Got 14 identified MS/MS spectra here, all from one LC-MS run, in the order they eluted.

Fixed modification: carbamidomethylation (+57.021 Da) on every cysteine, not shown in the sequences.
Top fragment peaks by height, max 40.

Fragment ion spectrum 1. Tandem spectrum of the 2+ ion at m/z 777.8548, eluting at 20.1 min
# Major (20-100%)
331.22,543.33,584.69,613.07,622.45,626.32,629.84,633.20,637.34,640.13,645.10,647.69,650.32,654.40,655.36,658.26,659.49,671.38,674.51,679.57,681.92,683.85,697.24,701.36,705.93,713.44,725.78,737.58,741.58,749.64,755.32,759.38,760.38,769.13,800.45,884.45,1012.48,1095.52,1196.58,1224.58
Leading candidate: ERAGEPDEPNEPSK
Certainty: 99%
Formula: C63H99N19O27; Precursor mass error: -0.5 ppm; Bond coverage: 6 of 13; Precursor neutral mass: 1553.695 Da
Assignments: 331.22 = y3 | 671.38 = y6 | 800.45 = y7 | 1012.48 = y9 | 713.44 = y13^2 | 543.33 = b5 | 755.32 = b7 | 884.45 = b8 | 1095.52 = b10 | 1224.58 = b11 | 613.07 = b11^2 | 626.32 = y12-H2O^2 | 622.45 = b6-H2O | 769.13 = parent-H2O^2

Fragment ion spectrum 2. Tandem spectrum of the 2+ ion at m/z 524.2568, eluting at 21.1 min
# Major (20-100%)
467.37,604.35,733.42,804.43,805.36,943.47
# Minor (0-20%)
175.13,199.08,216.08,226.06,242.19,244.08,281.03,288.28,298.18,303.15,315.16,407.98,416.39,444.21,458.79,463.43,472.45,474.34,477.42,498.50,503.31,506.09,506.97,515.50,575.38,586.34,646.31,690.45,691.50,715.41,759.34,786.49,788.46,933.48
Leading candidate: NEAETSIQR
Certainty: 99%
Formula: C41H70N14O18; Precursor mass error: -0.2 ppm; Bond coverage: 8 of 8; Precursor neutral mass: 1046.499 Da
Assignments: 175.13 = y1 | 303.15 = y2 | 416.39 = y3 | 503.31 = y4 | 604.35 = y5 | 733.42 = y6 | 804.43 = y7 | 933.48 = y8 | 467.37 = y8^2 | 244.08 = b2 | 315.16 = b3 | 444.21 = b4 | 586.34 = y5-H2O | 715.41 = y6-H2O | 786.49 = y7-H2O | 226.06 = b2-H2O | 298.18 = b3-NH3 | 216.08 = a2 | 515.50 = parent-H2O^2 | 805.36 = y7 iso1

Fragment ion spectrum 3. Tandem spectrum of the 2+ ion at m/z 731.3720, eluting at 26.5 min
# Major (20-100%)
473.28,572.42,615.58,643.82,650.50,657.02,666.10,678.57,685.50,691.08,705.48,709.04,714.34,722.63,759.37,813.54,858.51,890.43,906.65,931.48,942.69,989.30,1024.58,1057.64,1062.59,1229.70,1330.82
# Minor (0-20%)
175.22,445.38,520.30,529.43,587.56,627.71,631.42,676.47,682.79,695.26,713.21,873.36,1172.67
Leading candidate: MTGDDEKLVGIQR
Certainty: 99%
Formula: C60H104N18O22S; Precursor mass error: +0.1 ppm; Bond coverage: 10 of 12; Precursor neutral mass: 1460.729 Da
Assignments: 175.22 = y1 | 473.28 = y4 | 572.42 = y5 | 685.50 = y6 | 813.54 = y7 | 942.69 = y8 | 1057.64 = y9 | 529.43 = y9^2 | 1172.67 = y10 | 1229.70 = y11 | 615.58 = y11^2 | 1330.82 = y12 | 666.10 = y12^2 | 520.30 = b5 | 890.43 = b8 | 657.02 = y12-H2O^2 | 759.37 = b7-H2O | 873.36 = b8-NH3 | 722.63 = parent-H2O^2

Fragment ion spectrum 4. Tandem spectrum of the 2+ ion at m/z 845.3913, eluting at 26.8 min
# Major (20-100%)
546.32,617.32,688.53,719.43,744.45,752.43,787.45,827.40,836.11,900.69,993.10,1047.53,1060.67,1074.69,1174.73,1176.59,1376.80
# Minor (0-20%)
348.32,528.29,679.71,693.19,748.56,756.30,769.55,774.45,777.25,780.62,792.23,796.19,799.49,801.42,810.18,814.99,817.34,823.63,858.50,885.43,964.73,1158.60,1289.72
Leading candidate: VDDGENCLVAAPTGSGK
Certainty: 99%
Formula: C68H112N20O28S; Precursor mass error: +0.3 ppm; Bond coverage: 9 of 16; Precursor neutral mass: 1688.768 Da
Assignments: 348.32 = y4 | 546.32 = y6 | 617.32 = y7 | 688.53 = y8 | 787.45 = y9 | 900.69 = y10 | 1060.67 = y11 | 1174.73 = y12 | 796.19 = y16^2 | 769.55 = y9-H2O | 885.43 = b8-H2O

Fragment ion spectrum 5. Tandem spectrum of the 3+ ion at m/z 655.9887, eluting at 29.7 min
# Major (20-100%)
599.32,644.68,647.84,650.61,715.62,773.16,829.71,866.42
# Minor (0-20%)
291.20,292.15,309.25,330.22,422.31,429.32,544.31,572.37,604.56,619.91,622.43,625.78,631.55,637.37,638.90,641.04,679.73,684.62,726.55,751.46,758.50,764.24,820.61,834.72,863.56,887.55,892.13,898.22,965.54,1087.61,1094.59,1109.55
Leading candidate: GNHIDADRAEEWGLINR
Certainty: 99%
Formula: C83H128N28O28; Precursor mass error: -0.5 ppm; Bond coverage: 10 of 16; Precursor neutral mass: 1964.944 Da
Assignments: 572.37 = y5 | 758.50 = y6 | 887.55 = y7 | 1087.61 = y9 | 544.31 = y9^2 | 622.43 = y10^2 | 715.62 = y12^2 | 773.16 = y13^2 | 829.71 = y14^2 | 898.22 = y15^2 | 599.32 = y15^3 | 309.25 = b3 | 422.31 = b4 | 726.55 = b13^2 | 820.61 = y14-H2O^2 | 291.20 = b3-H2O

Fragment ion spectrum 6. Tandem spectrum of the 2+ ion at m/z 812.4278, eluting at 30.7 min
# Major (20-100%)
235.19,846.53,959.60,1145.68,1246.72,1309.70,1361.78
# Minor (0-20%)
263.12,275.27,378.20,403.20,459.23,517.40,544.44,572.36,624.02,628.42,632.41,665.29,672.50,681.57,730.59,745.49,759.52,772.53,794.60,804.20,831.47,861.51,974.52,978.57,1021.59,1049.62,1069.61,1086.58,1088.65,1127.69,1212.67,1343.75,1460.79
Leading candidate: YVDTGELTLDEIKK
Certainty: 99%
Formula: C72H118N16O26; Precursor mass error: +0.4 ppm; Bond coverage: 10 of 13; Precursor neutral mass: 1622.841 Da
Assignments: 275.27 = y2 | 517.40 = y4 | 632.41 = y5 | 745.49 = y6 | 846.53 = y7 | 959.60 = y8 | 1088.65 = y9 | 1145.68 = y10 | 1246.72 = y11 | 624.02 = y11^2 | 1361.78 = y12 | 681.57 = y12^2 | 263.12 = b2 | 378.20 = b3 | 665.29 = b6 | 1127.69 = y10-H2O | 1343.75 = y12-H2O | 672.50 = y12-H2O^2 | 861.51 = b8-H2O | 974.52 = b9-H2O | 235.19 = a2

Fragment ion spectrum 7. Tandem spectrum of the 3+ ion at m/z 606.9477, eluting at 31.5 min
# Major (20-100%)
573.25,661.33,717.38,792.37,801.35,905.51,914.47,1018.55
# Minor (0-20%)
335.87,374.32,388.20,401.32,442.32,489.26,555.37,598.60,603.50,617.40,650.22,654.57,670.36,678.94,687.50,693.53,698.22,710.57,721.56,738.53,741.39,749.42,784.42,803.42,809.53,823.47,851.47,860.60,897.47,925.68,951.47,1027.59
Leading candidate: MQQGQPMIIMGDDAQR
Certainty: 99%
Formula: C73H123N23O25S3; Precursor mass error: -0.5 ppm; Bond coverage: 9 of 15; Precursor neutral mass: 1817.821 Da
Assignments: 374.32 = y3 | 489.26 = y4 | 661.33 = y6 | 792.37 = y7 | 905.51 = y8 | 1018.55 = y9 | 388.20 = b3 | 573.25 = b5 | 670.36 = b6 | 335.87 = b6^2 | 801.35 = b7 | 401.32 = b7^2 | 914.47 = b8 | 1027.59 = b9 | 678.94 = y12-H2O^2 | 555.37 = b5-H2O | 784.42 = b7-NH3 | 897.47 = b8-NH3

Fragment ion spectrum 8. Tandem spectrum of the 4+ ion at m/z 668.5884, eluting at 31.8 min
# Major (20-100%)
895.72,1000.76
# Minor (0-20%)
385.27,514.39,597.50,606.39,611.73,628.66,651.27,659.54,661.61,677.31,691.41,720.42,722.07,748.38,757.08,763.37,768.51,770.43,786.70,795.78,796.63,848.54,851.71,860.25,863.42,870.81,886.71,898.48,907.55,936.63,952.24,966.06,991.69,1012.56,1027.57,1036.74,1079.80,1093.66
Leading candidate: GVLDESAPLAQGSHSDSILYRVDGGK
Certainty: 90%
Formula: C114H183N33O41; Precursor mass error: -0.2 ppm; Bond coverage: 9 of 25; Precursor neutral mass: 2670.324 Da
Assignments: 907.55 = y8 | 611.73 = y11^2 | 860.25 = y16^2 | 895.72 = y17^2 | 597.50 = y17^3 | 952.24 = y18^2 | 1000.76 = y19^2 | 691.41 = y20^3 | 1079.80 = y21^2 | 763.37 = y22^3 | 385.27 = b4 | 514.39 = b5 | 991.69 = y19-H2O^2

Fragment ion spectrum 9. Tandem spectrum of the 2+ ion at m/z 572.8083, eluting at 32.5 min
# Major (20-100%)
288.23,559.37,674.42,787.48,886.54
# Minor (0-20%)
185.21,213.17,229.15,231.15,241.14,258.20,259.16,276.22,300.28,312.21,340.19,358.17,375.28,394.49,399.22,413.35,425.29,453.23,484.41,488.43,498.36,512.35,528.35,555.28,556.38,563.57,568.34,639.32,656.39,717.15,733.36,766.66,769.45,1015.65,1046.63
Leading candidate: EEVIDALVEK
Certainty: 99%
Formula: C50H85N11O19; Precursor mass error: -0.2 ppm; Bond coverage: 8 of 9; Precursor neutral mass: 1143.602 Da
Assignments: 276.22 = y2 | 375.28 = y3 | 488.43 = y4 | 559.37 = y5 | 674.42 = y6 | 787.48 = y7 | 394.49 = y7^2 | 886.54 = y8 | 1015.65 = y9 | 259.16 = b2 | 358.17 = b3 | 258.20 = y2-H2O | 656.39 = y6-H2O | 769.45 = y7-H2O | 241.14 = b2-H2O | 340.19 = b3-H2O | 453.23 = b4-H2O | 568.34 = b5-H2O | 639.32 = b6-H2O | 231.15 = a2

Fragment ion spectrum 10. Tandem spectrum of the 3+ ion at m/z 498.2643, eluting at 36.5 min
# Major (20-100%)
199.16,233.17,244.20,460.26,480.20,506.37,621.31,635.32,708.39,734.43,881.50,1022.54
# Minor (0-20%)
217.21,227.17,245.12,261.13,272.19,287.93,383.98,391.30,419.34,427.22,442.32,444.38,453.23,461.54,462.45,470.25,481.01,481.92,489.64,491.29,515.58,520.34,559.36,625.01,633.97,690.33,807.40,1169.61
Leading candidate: LIPFSQVSDSFPR
Certainty: 99%
Formula: C69H105N17O20; Precursor mass error: -0.7 ppm; Bond coverage: 9 of 12; Precursor neutral mass: 1491.771 Da
Assignments: 272.19 = y2 | 419.34 = y3 | 506.37 = y4 | 621.31 = y5 | 708.39 = y6 | 807.40 = y7 | 1022.54 = y9 | 1169.61 = y10 | 633.97 = y11^2 | 227.17 = b2 | 625.01 = y11-H2O^2 | 453.23 = b4-H2O | 199.16 = a2 | 690.33 = y12^2 or y6-H2O

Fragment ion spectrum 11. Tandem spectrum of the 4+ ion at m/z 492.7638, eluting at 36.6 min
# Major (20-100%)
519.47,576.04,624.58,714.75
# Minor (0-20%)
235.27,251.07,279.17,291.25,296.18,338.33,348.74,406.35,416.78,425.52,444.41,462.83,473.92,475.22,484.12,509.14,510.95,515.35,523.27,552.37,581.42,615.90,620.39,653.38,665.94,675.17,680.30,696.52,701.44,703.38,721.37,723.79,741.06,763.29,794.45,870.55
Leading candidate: YDFPPTPLLLDDLHRR
Certainty: 99%
Formula: C91H138N24O25; Precursor mass error: -0.2 ppm; Bond coverage: 11 of 15; Precursor neutral mass: 1967.026 Da
Assignments: 581.42 = y4 | 291.25 = y4^2 | 696.52 = y5 | 348.74 = y5^2 | 406.35 = y6^2 | 462.83 = y7^2 | 519.47 = y8^2 | 576.04 = y9^2 | 624.58 = y10^2 | 416.78 = y10^3 | 675.17 = y11^2 | 723.79 = y12^2 | 515.35 = y13^3 | 279.17 = b2 | 523.27 = b4 | 620.39 = b5 | 721.37 = b6 | 794.45 = y6-NH3 | 444.41 = y11-H2O^3 | 714.75 = y12-H2O^2 | 703.38 = b6-H2O | 251.07 = a2

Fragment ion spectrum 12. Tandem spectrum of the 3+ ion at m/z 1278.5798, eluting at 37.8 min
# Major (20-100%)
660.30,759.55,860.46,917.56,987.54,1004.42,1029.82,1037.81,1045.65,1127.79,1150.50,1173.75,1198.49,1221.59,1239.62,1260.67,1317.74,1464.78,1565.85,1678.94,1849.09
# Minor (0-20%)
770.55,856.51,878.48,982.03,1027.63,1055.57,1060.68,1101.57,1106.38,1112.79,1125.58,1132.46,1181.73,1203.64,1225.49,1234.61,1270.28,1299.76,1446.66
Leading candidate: ADLDTEDTGSYAGPDDAQYGILTFGSQQGTVEEAVGR
Certainty: 90%
Formula: C162H245N43O65; Precursor mass error: -0.3 ppm; Bond coverage: 14 of 36; Precursor neutral mass: 3832.718 Da
Assignments: 660.30 = y6 | 759.55 = y7 | 860.46 = y8 | 917.56 = y9 | 1045.65 = y10 | 1173.75 = y11 | 1260.67 = y12 | 1317.74 = y13 | 1464.78 = y14 | 1565.85 = y15 | 1678.94 = y16 | 1849.09 = y18 | 1106.38 = y21^2 | 1239.62 = b12 | 1027.63 = y10-H2O | 1299.76 = y13-H2O | 987.54 = b10-H2O | 1150.50 = b11-H2O

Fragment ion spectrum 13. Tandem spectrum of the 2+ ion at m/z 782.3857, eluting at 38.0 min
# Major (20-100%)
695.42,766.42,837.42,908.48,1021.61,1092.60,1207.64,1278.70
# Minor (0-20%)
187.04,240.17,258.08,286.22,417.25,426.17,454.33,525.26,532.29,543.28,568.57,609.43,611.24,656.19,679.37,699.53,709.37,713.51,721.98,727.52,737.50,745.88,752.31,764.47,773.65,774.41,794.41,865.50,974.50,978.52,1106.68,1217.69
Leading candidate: EGVADALAAAYDLER
Certainty: 99%
Formula: C67H106N18O25; Precursor mass error: -0.5 ppm; Bond coverage: 11 of 14; Precursor neutral mass: 1562.757 Da
Assignments: 417.25 = y3 | 532.29 = y4 | 695.42 = y5 | 766.42 = y6 | 837.42 = y7 | 908.48 = y8 | 1021.61 = y9 | 1092.60 = y10 | 1207.64 = y11 | 1278.70 = y12 | 187.04 = b2 | 286.22 = b3 | 543.28 = b6 | 727.52 = b8 | 454.33 = b5-H2O | 525.26 = b6-H2O | 709.37 = b8-H2O | 258.08 = a3 | 773.65 = parent-H2O^2

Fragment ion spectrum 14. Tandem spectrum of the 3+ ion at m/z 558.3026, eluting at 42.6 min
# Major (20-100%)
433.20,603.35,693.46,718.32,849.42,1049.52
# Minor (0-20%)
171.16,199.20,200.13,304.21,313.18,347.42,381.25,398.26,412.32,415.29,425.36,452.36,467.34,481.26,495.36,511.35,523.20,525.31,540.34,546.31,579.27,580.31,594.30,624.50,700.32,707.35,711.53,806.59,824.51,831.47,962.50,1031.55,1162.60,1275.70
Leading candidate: VVAQLLSLMDGLEER
Certainty: 99%
Formula: C72H125N19O24S; Precursor mass error: -0.4 ppm; Bond coverage: 11 of 14; Precursor neutral mass: 1671.886 Da
Assignments: 304.21 = y2 | 433.20 = y3 | 546.31 = y4 | 603.35 = y5 | 718.32 = y6 | 849.42 = y7 | 425.36 = y7^2 | 962.50 = y8 | 1049.52 = y9 | 525.31 = y9^2 | 1162.60 = y10 | 1275.70 = y11 | 199.20 = b2 | 398.26 = b4 | 511.35 = b5 | 624.50 = b6 | 711.53 = b7 | 824.51 = b8 | 415.29 = y3-H2O | 700.32 = y6-H2O | 831.47 = y7-H2O | 1031.55 = y9-H2O | 381.25 = b4-NH3 | 347.42 = b7-H2O^2 | 806.59 = b8-H2O | 171.16 = a2 | 693.46 = b7-H2O or y12-H2O^2

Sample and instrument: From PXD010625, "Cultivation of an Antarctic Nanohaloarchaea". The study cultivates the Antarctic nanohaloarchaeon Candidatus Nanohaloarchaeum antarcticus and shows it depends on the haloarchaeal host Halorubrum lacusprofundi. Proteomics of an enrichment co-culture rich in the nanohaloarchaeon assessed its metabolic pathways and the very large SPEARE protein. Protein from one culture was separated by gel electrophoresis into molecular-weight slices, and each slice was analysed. Conditions of this sample: run type: fraction series; organism: Candidatus Nanohaloarchaeum antarcticus with Halorubrum lacusprofundi (enrichment co-culture); material: cells (whole cell protein extract); extract: SDS-PAGE gel slice, in-gel trypsin digest; fraction: gel slice 95-175 kDa. The digesting enzyme was trypsin. MS used: Orbitrap Fusion Lumos. Low-resolution MS/MS; allow 0.5 m/z on fragment masses.